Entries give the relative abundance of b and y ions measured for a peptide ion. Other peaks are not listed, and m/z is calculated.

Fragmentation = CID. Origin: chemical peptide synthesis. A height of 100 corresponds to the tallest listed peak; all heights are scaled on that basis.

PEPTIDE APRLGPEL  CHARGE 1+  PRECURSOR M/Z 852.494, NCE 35
-----
781.457 [7] "y7",
721.399 [100] "b7",
684.404 [85] "y6",
592.357 [5] "b6",
528.303 [7] "y5",
495.304 [8] "b5",
438.282 [5] "b4",
415.219 [3] "y4",
358.197 [7] "y3",
325.198 [11] "b3"
-----

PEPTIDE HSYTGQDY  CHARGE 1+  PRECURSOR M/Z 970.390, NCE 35
-----
833.331 [10] "y7",
789.316 [100] "b7",
746.299 [37] "y6",
674.289 [37] "b6",
583.236 [16] "y5",
546.231 [8] "b5",
489.209 [8] "b4",
482.188 [6] "y4",
425.167 [2] "y3",
388.162 [11] "b3"
-----

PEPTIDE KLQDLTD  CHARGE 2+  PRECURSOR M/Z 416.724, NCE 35
-----
699.404 [100] "b6",
598.356 [41] "b5",
591.262 [5] "y5",
485.272 [3] "b4",
463.203 [45] "y4",
370.245 [52] "b3",
350.205 [21] "b6^2+",
348.177 [4] "y3",
243.140 [3] "b4^2+",
242.186 [3] "b2",
235.092 [33] "y2",
134.045 [28] "y1"
-----

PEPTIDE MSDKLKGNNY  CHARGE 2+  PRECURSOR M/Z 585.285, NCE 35
-----
1038.521 [32] "y9",
988.488 [6] "b9",
951.489 [32] "y8",
874.445 [26] "b8",
836.462 [47] "y7",
760.402 [9] "b7",
708.367 [100] "y6",
703.381 [49] "b6",
595.283 [64] "y5",
575.286 [66] "b5",
519.764 [72] "y9^2+",
494.748 [70] "b9^2+",
476.248 [66] "y8^2+",
467.188 [30] "y4",
462.202 [51] "b4",
437.726 [15] "b8^2+",
418.735 [28] "y7^2+",
410.167 [9] "y3",
380.705 [4] "b7^2+",
352.194 [6] "b6^2+",
334.107 [23] "b3",
296.124 [21] "y2",
219.080 [15] "b2",
182.081 [9] "y1"
-----

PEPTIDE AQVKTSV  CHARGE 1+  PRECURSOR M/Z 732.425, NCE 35
-----
661.388 [3] "y6",
615.346 [55] "b6",
533.329 [61] "y5",
528.314 [100] "b5",
434.261 [43] "y4",
427.266 [31] "b4",
306.166 [2] "y3",
299.171 [42] "b3"
-----

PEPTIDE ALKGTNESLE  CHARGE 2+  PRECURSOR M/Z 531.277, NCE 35
-----
914.494 [100] "b9",
877.426 [47] "y8",
801.410 [49] "b8",
749.331 [29] "y7",
714.378 [35] "b7",
692.310 [1] "y6",
591.262 [16] "y5",
585.336 [16] "b6",
495.759 [9] "y9^2+",
477.219 [12] "y4",
471.293 [22] "b5",
457.751 [25] "b9^2+",
439.217 [9] "y8^2+",
401.209 [9] "b8^2+",
370.245 [3] "b4",
357.693 [1] "b7^2+",
348.177 [15] "y3",
313.223 [10] "b3",
261.145 [26] "y2",
185.128 [10] "b2"
-----

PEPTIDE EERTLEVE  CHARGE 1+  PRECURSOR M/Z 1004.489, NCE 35
-----
875.447 [100] "y7",
857.436 [45] "b7",
758.368 [55] "b6",
746.404 [37] "y6",
629.325 [9] "b5",
516.241 [2] "b4",
415.194 [5] "b3"
-----

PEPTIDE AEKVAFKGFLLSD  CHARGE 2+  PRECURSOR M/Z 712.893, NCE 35
-----
1224.699 [3] "y11",
1204.709 [18] "b11",
1096.604 [58] "y10",
1091.625 [39] "b10",
997.535 [100] "y9",
978.541 [19] "b9",
926.498 [47] "y8",
831.472 [8] "b8",
779.430 [32] "y7",
774.451 [25] "b7",
677.374 [14] "y12^2+",
651.335 [15] "y6",
646.356 [99] "b6",
612.853 [88] "y11^2+",
602.858 [99] "b11^2+",
594.313 [12] "y5",
548.805 [3] "y10^2+",
546.316 [16] "b10^2+",
499.287 [33] "b5",
489.774 [4] "b9^2+",
463.753 [1] "y8^2+",
447.245 [7] "y4",
428.250 [48] "b4",
416.240 [1] "b8^2+",
334.161 [8] "y3",
329.182 [9] "b3",
323.682 [2] "b6^2+",
221.077 [5] "y2"
-----

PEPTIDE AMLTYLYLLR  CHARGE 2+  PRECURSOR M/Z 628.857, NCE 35
-----
1082.595 [30] "b9",
1054.630 [73] "y8",
969.511 [45] "b8",
941.545 [92] "y7",
856.427 [27] "b7",
840.498 [91] "y6",
693.364 [48] "b6",
677.434 [77] "y5",
593.339 [9] "y9^2+",
580.280 [29] "b5",
564.350 [100] "y4",
527.818 [39] "y8^2+",
471.276 [8] "y7^2+",
420.753 [2] "y6^2+",
417.217 [35] "b4",
401.287 [44] "y3",
316.169 [17] "b3",
288.203 [45] "y2",
203.085 [15] "b2"
-----

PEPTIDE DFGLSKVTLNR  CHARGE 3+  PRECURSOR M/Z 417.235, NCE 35
-----
602.362 [3] "y5",
503.294 [7] "y4",
494.301 [100] "y9^2+",
481.271 [4] "b9^2+",
465.790 [5] "y8^2+",
433.208 [2] "b4",
424.729 [2] "b8^2+",
402.246 [4] "y3",
374.205 [2] "b7^2+",
365.732 [1] "y6^2+",
320.124 [3] "b3",
301.685 [1] "y5^2+",
289.162 [2] "y2",
263.103 [10] "b2",
252.150 [1] "y4^2+",
201.627 [2] "y3^2+",
175.119 [3] "y1"
-----

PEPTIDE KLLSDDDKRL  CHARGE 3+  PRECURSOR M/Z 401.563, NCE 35
-----
848.411 [6] "y7",
787.383 [2] "b7",
761.379 [2] "y6",
672.356 [21] "b6",
646.352 [2] "y5",
557.329 [9] "b5",
537.793 [89] "y9^2+",
531.325 [3] "y4",
481.251 [99] "y8^2+",
458.243 [1] "b8^2+",
442.302 [2] "b4",
424.709 [22] "y7^2+",
416.298 [8] "y3",
381.193 [5] "y6^2+",
355.270 [2] "b3",
336.682 [2] "b6^2+",
323.680 [55] "y5^2+",
288.203 [6] "y2",
266.166 [100] "y4^2+",
242.186 [2] "b2",
208.653 [14] "y3^2+"
-----

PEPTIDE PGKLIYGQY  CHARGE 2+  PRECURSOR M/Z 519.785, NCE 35
-----
941.509 [15] "y8",
884.488 [5] "y7",
857.488 [40] "b8",
756.393 [14] "y6",
729.429 [13] "b7",
672.408 [78] "b6",
643.309 [11] "y5",
530.225 [44] "y4",
509.345 [100] "b5",
429.248 [56] "b8^2+",
396.261 [27] "b4",
367.161 [20] "y3",
336.708 [1] "b6^2+",
310.140 [13] "y2",
283.176 [42] "b3",
182.081 [19] "y1"
-----

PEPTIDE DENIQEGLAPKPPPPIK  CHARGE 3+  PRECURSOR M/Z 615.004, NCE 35
-----
970.448 [2] "b9",
899.411 [4] "b8",
873.556 [3] "y8",
864.488 [1] "y16^2+",
799.967 [74] "y15^2+",
792.407 [3] "b15^2+",
743.880 [12] "b14^2+",
742.945 [29] "y14^2+",
729.305 [3] "b6",
695.354 [1] "b13^2+",
686.403 [100] "y13^2+",
648.408 [6] "y6",
622.374 [14] "y12^2+",
600.262 [3] "b5",
598.301 [4] "b11^2+",
557.853 [12] "y11^2+",
529.342 [2] "y10^2+",
472.800 [17] "y9^2+",
472.204 [11] "b4",
454.302 [2] "y4",
437.281 [3] "y8^2+",
359.120 [12] "b3",
245.077 [10] "b2"
-----

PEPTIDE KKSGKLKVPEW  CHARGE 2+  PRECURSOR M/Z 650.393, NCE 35
-----
1171.683 [8] "y10",
1095.688 [3] "b10",
1043.588 [35] "y9",
966.646 [3] "b9",
956.556 [8] "y8",
899.535 [3] "y7",
869.593 [100] "b8",
771.440 [15] "y6",
770.525 [19] "b7",
658.356 [4] "y5",
642.430 [9] "b6",
586.345 [48] "y10^2+",
548.348 [36] "b10^2+",
530.261 [16] "y4",
529.346 [8] "b5",
522.298 [7] "y9^2+",
483.827 [8] "b9^2+",
435.300 [2] "b8^2+",
431.193 [72] "y3",
401.251 [2] "b4",
344.229 [1] "b3",
334.140 [2] "y2",
257.197 [5] "b2",
205.097 [3] "y1"
-----